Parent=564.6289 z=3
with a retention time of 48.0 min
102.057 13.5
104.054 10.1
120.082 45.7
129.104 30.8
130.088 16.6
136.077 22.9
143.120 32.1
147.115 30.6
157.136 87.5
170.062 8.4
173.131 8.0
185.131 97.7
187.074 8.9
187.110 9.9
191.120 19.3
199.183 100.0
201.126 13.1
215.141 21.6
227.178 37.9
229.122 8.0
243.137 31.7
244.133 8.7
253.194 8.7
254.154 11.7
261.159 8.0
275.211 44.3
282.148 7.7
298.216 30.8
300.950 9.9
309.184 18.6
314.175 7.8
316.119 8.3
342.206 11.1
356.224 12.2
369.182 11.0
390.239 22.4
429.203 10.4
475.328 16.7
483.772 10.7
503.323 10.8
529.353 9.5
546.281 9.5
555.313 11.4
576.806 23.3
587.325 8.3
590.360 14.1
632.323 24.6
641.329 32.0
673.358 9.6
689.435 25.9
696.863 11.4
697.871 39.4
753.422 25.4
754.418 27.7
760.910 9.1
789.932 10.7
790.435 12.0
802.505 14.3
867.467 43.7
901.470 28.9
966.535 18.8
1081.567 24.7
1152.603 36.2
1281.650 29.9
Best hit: EGLSNEEMLSVLN[+0.9840]KK
Confidence: 0.90
Modified residues: deamidation on N13
Calculated monoisotopic mass: 1690.8448 Da
Bond coverage: 7 of 14
Organism: Leuconostoc gelidum
Observed mass: 1690.865 Da
Order taken from the database: E1-G2, S4-M8, L9-V11
Fragment ions: 147.12 y1; 275.21 y2; 390.24 y3; 503.32 y4; 802.51 y7; 696.86 y12(2+); 187.07 b2; 129.10 y1-H2O; 130.09 y1-NH3; 187.11 y3-NH3(2+); 587.33 y10-H2O(2+); 282.15 b3-H2O; 369.18 b4-H2O; 102.06 a1; 104.05 immonium M

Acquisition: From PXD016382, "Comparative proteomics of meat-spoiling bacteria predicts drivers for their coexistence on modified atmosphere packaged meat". Sample details: material: bacterial cells; medium: meat simulation medium; time: exponential growth phase. Digestion enzyme: trypsin. Instrument: Q Exactive HF-X, HCD.